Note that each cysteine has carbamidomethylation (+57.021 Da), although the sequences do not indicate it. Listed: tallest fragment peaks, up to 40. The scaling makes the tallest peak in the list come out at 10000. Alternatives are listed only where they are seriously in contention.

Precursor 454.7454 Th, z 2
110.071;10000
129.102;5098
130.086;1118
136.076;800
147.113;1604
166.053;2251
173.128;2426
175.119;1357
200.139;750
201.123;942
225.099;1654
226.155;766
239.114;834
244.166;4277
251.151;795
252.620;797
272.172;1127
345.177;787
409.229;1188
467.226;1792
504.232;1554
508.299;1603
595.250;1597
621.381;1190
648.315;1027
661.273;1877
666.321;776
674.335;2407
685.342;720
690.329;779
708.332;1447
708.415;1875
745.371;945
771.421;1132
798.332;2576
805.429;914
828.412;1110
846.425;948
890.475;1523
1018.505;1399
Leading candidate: HSLEPTPK 0.99
PTMs: none
Chemical formula: C40H65N11O13
Calculated monoisotopic mass: 907.4763 Da
Error: -0.1 ppm
Cleavages seen: 5 of 7
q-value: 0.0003
Residues the ladder does not order: L3-E4, P5-T6
Ion assignments: imm H at 110.071, y1-H2O at 129.102, y1-NH3 at 130.086, y1 at 147.113, b2 at 225.099, y2-H2O at 226.155, y2 at 244.166, b4 at 467.226, y7 at 771.421

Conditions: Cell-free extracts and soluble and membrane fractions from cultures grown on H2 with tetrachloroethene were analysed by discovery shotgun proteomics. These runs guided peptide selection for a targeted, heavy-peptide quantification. Sonication lysis, ultracentrifugation into soluble and membrane fractions, RapiGest, reduction/alkylation, Trypsin/LysC digestion, C18 stage tip; nanoLC C18 150 min gradient on Orbitrap Exploris 480, DDA top10 HCD. The digest was prepared with trypsin. Instrument = Orbitrap Exploris 480.